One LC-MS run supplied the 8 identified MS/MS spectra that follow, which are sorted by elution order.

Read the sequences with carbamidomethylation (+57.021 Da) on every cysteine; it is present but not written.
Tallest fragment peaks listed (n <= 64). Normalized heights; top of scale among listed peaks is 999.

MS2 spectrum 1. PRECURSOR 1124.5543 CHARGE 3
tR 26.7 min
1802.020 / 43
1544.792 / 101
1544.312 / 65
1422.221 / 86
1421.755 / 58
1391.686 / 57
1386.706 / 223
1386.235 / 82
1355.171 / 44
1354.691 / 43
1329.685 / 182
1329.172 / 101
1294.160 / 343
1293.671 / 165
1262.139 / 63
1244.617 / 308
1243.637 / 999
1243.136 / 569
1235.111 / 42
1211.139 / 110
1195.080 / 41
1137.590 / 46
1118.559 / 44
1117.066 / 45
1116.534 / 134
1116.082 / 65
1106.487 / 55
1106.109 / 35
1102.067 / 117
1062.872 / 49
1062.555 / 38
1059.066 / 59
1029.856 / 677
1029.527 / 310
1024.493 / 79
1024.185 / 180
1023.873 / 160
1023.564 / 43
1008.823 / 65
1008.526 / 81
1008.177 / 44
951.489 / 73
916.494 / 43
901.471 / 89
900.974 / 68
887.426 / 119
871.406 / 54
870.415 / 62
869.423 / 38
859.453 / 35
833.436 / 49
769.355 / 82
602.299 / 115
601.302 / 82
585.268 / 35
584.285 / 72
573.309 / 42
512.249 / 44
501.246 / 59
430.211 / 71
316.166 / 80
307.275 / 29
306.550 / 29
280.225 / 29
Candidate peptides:
* EGVPFANATPNASVDTPALQEM[Oxidation]AKQESVAVAGR (90%)
Calculated monoisotopic mass: 3370.6463 Da | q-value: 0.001 | Observed mass: 3370.641 Da
Fragment annotation: internal-PFA (316.17) | internal-PFAN (430.21) | internal-PFANA (501.25) | b5-H2O (512.25) | a6 (573.31) | b6 (601.30) | internal-PFANAT (602.30) | b8-NH3 (769.36) | b9-H2O (869.42) | b9-NH3 (870.42) | b9 (887.43) | y17++ (900.97) | y17++ 13C (901.47) | y9 (916.49) | y18++ (951.49) | y21++ (1102.07) | p-H2O+++ (1118.56) | y22++ (1137.59) | y24-CH4SO++ (1211.14) | y24++ (1243.14) | y24++ 13C (1243.64) | y12-H2O (1244.62) | y25++ (1293.67) | y26++ (1329.17) | y26++ 13C (1329.69) | y13 (1391.69)

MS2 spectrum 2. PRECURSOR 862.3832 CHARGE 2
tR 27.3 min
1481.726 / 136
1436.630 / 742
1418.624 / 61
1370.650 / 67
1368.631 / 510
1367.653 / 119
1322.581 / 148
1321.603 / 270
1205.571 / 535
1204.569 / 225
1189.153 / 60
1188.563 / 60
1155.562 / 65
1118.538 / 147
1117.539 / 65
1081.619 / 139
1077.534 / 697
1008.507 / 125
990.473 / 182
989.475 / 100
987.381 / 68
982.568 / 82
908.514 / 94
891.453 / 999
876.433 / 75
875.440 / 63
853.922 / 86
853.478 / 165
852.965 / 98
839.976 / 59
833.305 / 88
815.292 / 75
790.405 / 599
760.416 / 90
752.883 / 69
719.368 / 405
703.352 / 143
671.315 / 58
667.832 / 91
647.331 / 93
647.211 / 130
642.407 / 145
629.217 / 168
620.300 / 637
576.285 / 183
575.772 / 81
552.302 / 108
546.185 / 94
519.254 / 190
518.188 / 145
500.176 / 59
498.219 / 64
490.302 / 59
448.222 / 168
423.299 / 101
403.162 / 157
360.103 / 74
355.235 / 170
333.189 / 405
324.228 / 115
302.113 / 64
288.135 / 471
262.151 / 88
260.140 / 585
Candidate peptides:
* TWDDEWTAVTADGTR (99%)
Calculated monoisotopic mass: 1722.7485 Da | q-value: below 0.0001 | Observed mass: 1722.752 Da
Fragment annotation: a2 (260.14) | b2 (288.14) | internal-WD (302.11) | y3 (333.19) | internal-DDE (360.10) | b3 (403.16) | b4-H2O (500.18) | b4 (518.19) | y5 (519.25) | internal-WDDE (546.19) | y6 (620.30) | b5-H2O (629.22) | y7 (719.37) | y8 (790.41) | b6 (833.31) | y9 (891.45) | b8-H2O (987.38) | y10 (1077.53) | y11-H2O (1188.56) | y12 (1321.60) | y13-H2O (1418.62) | y13 (1436.63)
Further peaks fit a co-eluting peptide: AAVLYSQNDLAGAWSR (2+, m/z 861.44): y2 (262.15) | b4 (355.24) | y5 (576.29) | y6 (647.33) | y8 (875.44) | y9 (989.48) | y10 (1117.54) | y11 (1204.57)

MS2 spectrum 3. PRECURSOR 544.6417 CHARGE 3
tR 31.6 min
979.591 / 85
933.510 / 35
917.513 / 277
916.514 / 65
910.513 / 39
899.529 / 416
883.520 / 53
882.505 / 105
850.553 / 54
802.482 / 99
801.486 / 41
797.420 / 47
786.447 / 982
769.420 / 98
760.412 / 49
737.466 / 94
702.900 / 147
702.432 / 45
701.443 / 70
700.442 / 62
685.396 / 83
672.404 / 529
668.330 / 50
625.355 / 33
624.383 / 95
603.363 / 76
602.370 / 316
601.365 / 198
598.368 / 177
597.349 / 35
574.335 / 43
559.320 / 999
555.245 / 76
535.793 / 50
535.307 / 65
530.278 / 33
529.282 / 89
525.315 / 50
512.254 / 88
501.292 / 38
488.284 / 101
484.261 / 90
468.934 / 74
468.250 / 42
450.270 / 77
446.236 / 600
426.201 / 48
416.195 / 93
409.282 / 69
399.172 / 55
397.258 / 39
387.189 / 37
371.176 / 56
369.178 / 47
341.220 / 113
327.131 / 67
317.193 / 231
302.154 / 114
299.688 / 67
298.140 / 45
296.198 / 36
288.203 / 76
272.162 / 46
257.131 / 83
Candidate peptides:
* TVAVVASAFTSPLVNR (90%)
Calculated monoisotopic mass: 1630.9043 Da | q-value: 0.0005 | Observed mass: 1630.903 Da
Fragment annotation: b3 (272.16) | y5++ (299.69) | y5 (598.37) | y6 (685.40) | y7-NH3 (769.42) | y7 (786.45) | y8 (933.51)
Further peaks fit a co-eluting peptide: GMLNLLEAAR (2+, m/z 544.30): b3 (302.15) | y3 (317.19) | b4 (416.20) | y4 (446.24) | b5 (529.28) | y5 (559.32) | y6 (672.40) | y8 (899.53)

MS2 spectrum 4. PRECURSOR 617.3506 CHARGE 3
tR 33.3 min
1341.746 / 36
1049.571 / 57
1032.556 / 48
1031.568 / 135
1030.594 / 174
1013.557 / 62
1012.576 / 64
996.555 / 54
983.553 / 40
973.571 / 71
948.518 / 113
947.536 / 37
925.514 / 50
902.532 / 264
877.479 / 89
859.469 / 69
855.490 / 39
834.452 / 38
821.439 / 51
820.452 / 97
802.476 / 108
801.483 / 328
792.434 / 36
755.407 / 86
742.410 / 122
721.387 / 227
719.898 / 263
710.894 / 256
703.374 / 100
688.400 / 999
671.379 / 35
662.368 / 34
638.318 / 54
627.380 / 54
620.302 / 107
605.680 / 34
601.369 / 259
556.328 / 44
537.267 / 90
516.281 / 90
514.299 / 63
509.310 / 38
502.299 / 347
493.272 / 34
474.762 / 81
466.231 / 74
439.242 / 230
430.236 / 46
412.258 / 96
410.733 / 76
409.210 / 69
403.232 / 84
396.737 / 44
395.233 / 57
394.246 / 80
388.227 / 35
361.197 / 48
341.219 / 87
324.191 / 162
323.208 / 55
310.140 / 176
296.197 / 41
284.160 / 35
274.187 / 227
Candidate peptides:
* QVIAPPDVGATLSVVEVR (99%)
Calculated monoisotopic mass: 1849.0309 Da | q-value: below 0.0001 | Observed mass: 1849.030 Da
Fragment annotation: y2 (274.19) | internal-PPD (310.14) | b3-H2O (323.21) | b3-NH3 (324.19) | b3 (341.22) | b4-H2O (394.25) | b4-NH3 (395.23) | y3 (403.23) | internal-PPDV (409.21) | b4 (412.26) | internal-PPDVG (466.23) | y4 (502.30) | b5 (509.31) | internal-PPDVGA (537.27) | y11-H2O++ (556.33) | y5 (601.37) | y13-H2O++ (662.37) | y13++ (671.38) | y6 (688.40) | b7-H2O (703.37) | y14-H2O++ (710.89) | y14++ (719.90) | b7 (721.39) | y7 (801.48) | b8 (820.45) | b9-H2O (859.47) | b9 (877.48) | y8 (902.53) | b10 (948.52) | y9 (973.57) | y10-H2O (1012.58) | y10-NH3 (1013.56) | y10 (1030.59) | b11-H2O (1031.57) | b11 (1049.57) | y13 (1341.75)
Further peaks fit a co-eluting peptide: LRGGELELGAIDLPELR (3+, m/z 617.68): y4 (514.30) | y5 (627.38) | y6 (742.41) | b7 (755.41) | y7 (855.49) | b9 (925.51) | y9 (983.55) | b10 (996.56)

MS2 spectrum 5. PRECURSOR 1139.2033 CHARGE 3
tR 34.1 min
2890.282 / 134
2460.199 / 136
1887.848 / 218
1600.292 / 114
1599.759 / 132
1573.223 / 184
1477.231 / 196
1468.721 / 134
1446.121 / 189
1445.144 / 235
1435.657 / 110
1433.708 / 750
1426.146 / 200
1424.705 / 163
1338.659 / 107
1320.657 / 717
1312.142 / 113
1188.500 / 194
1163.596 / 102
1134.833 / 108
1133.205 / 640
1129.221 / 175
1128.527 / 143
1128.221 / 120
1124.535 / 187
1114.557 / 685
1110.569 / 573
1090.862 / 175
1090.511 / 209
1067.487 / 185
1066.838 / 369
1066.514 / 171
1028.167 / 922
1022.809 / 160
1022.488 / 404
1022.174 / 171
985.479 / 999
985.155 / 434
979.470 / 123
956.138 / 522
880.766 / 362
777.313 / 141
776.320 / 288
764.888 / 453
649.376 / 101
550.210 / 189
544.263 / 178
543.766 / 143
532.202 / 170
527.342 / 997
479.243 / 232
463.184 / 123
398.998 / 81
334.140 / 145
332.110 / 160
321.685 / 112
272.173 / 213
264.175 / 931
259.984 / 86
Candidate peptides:
* FADESPEPSLDELWRDTIVEEGEEDVRPR (90%)
Calculated monoisotopic mass: 3414.5852 Da | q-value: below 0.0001 | Observed mass: 3414.588 Da
Fragment annotation: y4++ (264.18) | y2 (272.17) | y5++ (321.69) | internal-DES (332.11) | b3 (334.14) | b4 (463.18) | y8++ (479.24) | y4 (527.34) | b5-H2O (532.20) | y9++ (543.77) | y9++ 13C (544.26) | b5 (550.21) | y13++ (764.89) | b7 (776.32) | y26+++ (1028.17) | y18++ (1114.56) | p-H2O+++ (1133.21) | b11 (1188.50) | y22-NH3++ (1312.14) | y22++ (1320.66) | y24-H2O++ (1424.71) | y24++ (1433.71) | b25++ (1445.14) | y25-NH3++ (1468.72) | y25++ (1477.23) | b16 (1887.85)

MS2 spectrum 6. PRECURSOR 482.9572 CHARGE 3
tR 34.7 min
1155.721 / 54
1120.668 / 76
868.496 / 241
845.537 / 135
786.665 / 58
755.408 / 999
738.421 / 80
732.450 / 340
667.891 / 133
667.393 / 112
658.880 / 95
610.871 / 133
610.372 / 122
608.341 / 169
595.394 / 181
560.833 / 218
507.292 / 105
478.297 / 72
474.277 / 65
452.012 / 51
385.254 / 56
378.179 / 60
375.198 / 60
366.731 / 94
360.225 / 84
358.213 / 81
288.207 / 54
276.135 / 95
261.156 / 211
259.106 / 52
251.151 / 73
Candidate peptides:
* LNVFQIHLPPLR (99%)
Calculated monoisotopic mass: 1445.8507 Da | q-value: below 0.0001 | Observed mass: 1445.850 Da
Fragment annotation: y2 (288.21) | y6-NH3++ (358.21) | y6++ (366.73) | y3 (385.25) | b4 (474.28) | y9++ (560.83) | y5 (595.39) | y10++ (610.37) | y10++ 13C (610.87) | y11-NH3++ (658.88) | y11++ (667.39) | y11++ 13C (667.89) | y6 (732.45) | y7 (845.54) | y9 (1120.67)

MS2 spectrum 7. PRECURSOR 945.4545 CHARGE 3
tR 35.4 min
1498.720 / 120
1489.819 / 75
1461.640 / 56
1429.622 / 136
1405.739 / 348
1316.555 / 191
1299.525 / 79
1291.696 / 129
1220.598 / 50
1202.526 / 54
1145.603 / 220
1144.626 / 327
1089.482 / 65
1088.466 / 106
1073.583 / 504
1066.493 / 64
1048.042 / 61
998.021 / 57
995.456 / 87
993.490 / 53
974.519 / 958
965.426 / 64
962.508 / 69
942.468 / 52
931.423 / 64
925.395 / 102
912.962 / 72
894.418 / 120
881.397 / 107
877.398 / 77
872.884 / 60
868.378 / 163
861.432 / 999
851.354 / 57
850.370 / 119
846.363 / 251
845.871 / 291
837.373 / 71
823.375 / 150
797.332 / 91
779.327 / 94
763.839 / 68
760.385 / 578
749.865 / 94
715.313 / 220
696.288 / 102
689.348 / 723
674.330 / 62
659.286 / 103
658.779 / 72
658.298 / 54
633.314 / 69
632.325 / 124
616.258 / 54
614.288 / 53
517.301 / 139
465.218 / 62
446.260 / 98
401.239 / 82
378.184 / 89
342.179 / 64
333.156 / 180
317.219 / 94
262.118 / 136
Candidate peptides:
* VMFSCATAGYNNINFAVITAGDAEAVK (99%)
Calculated monoisotopic mass: 2833.3415 Da | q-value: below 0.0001 | Observed mass: 2833.342 Da
Fragment annotation: internal-NF (262.12) | y3 (317.22) | internal-NFA (333.16) | internal-NNI (342.18) | b3 (378.18) | y4 (446.26) | b4 (465.22) | y5 (517.30) | y6 (632.33) | y7 (689.35) | b6 (696.29) | y8 (760.39) | b7-H2O (779.33) | b7 (797.33) | b8-H2O (850.37) | y9 (861.43) | b8 (868.38) | b9 (925.40) | y10 (974.52) | y11 (1073.58) | b10 (1088.47) | y12 (1144.63) | y13 (1291.70) | b12-NH3 (1299.53) | b12 (1316.56) | y14 (1405.74) | b13 (1429.62)

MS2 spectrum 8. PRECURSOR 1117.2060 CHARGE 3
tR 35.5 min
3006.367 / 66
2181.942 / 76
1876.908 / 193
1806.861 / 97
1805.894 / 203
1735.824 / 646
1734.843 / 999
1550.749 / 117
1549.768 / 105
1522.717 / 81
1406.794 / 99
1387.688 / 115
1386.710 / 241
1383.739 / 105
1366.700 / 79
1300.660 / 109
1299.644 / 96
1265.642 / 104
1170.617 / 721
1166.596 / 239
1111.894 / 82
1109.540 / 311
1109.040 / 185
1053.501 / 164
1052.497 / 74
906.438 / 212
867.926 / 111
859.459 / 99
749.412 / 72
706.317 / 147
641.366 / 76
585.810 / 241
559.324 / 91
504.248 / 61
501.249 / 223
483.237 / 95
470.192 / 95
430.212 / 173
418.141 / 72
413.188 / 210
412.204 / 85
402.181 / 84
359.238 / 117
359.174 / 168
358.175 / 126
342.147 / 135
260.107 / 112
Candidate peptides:
* GTQALGLTEGGWLVCQEYSEPDVTQAAEAIR (90%)
Calculated monoisotopic mass: 3348.5932 Da | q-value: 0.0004 | Observed mass: 3348.596 Da
Fragment annotation: b4 (358.18) | y3 (359.24) | internal-CQE (418.14) | internal-LVCQ (501.25) | y5 (559.32) | y11++ (585.81) | b7 (641.37) | y8 (859.46) | y11 (1170.62) | y12 (1299.64) | b14-NH3 (1366.70) | b14 (1383.74) | y13 (1386.71) | y14 (1549.77) | y16 (1806.86)

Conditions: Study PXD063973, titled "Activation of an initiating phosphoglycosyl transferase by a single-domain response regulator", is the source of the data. The sample material stems from Myxococcus xanthus DK 1622. Experimental condition: strain: DK1622 background; material: cells. Enzymatic digestion was performed using trypsin. Instrument: Orbitrap Exploris 480 (fragmentation by HCD).